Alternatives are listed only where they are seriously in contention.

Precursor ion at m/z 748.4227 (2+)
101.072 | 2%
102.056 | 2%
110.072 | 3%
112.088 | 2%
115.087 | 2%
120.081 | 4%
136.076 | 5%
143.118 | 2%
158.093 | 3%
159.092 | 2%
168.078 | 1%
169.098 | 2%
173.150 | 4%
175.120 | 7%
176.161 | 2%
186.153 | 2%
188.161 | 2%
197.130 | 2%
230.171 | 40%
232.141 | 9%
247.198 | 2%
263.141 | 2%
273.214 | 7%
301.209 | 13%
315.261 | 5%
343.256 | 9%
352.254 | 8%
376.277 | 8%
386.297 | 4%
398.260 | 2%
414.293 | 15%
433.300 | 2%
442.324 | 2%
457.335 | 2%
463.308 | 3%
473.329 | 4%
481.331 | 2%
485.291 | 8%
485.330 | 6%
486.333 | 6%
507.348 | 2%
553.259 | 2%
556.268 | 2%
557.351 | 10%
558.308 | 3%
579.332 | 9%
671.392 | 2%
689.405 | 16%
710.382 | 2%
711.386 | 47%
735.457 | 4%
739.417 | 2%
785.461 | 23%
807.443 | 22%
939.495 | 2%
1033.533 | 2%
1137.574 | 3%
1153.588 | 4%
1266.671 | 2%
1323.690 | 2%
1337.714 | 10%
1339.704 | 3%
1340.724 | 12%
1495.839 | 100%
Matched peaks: 376.277 (y1), 463.308 (y2), 711.386 (y4), 939.495 (y6), 1153.588 (y8), 343.256 (b1), 442.324 (b2), 557.351 (b3), 785.461 (b5), 1033.533 (b7), 315.261 (a1), 739.417 (prec-H2O^2+), 1495.839 (prec), 230.171 (cleaved tag)
Possible peptides:
- (+229.16)-IVDIDPESK(+229.16), carrying a sodium ion in place of a proton (+21.982 Da) at an undetermined site | 0.90
Species: Cupriavidus necator

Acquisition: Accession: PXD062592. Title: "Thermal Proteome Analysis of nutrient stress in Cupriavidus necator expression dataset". The sample was prepared from Cupriavidus necator H16. Conditions of this sample: strain: H16; material: cells. Proteolysis: trypsin. Acquired on Q Exactive. The peak lists were processed by MaxQuant, which moves fragments of known charge to their 1+ m/z.